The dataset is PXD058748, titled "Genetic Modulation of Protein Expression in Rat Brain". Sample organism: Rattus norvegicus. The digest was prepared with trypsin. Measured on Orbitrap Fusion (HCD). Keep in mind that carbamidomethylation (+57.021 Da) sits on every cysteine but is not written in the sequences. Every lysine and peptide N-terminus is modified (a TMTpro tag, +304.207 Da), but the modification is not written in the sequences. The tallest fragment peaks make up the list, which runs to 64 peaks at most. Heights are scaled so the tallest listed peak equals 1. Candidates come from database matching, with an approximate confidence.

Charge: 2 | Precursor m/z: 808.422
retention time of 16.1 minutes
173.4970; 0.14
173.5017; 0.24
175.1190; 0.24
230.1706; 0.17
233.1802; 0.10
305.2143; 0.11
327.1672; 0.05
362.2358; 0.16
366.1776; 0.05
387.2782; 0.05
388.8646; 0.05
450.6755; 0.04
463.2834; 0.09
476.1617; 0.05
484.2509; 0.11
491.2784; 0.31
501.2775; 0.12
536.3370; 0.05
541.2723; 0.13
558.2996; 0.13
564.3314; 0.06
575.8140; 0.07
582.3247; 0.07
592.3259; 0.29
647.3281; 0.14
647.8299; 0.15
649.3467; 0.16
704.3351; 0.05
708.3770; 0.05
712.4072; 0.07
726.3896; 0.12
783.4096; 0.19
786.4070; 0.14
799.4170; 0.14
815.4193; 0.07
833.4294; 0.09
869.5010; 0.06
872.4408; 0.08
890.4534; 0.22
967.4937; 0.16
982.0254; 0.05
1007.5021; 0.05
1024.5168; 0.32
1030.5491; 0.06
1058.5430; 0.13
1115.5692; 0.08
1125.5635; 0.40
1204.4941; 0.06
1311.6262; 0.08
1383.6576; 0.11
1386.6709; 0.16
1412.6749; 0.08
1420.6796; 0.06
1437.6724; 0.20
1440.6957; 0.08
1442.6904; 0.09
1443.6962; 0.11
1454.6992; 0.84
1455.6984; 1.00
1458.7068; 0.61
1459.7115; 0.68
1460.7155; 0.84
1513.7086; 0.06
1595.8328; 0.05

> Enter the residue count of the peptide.
Its length is 15 residues.

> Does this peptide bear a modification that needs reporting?
No, there is none to report.

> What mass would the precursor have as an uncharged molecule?
1614.829 Da, calculated as (m/z − 1.00728) × 2.

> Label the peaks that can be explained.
[(175.1190, "y1 +R"), (501.2775, "y5"), (558.2996, "y6 +G"), (726.3896, "y8 +PA"), (783.4096, "y9 +G"), (967.4937, "y11 +PS"), (484.2509, "y11^2+"), (1024.5168, "y12 +G"), (1125.5635, "y13 +T"), (362.2358, "b1 +G"), (491.2784, "b2 +E"), (592.3259, "b3 +T"), (649.3467, "b4 +G"), (833.4294, "b6 +PS"), (890.4534, "b7 +G"), (1058.5430, "b9 +PA"), (1115.5692, "b10 +G"), (541.2723, "y6-NH3"), (708.3770, "y8-H2O"), (815.4193, "b6-H2O"), (872.4408, "b7-H2O"), (463.2834, "a2"), (564.3314, "a3"), (1030.5491, "a9"), (799.4170, "precursor-H2O^2+"), (327.1672, "int. AGPT"), (305.2143, "whole tag")]

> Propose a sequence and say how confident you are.
* GETGPSGPAGPTGAR | high, 99%

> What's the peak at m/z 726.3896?
That's y8 at m/z 726.3896, in other words the last 8 residues (PAGPTGAR), charge 1+.

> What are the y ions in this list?
y1, y5, y6, y8, y9, y11, y12 and y13.

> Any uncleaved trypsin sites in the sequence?
The peptide contains none.

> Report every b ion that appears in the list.
b1, b2, b3, b4, b6, b7, b9 and b10.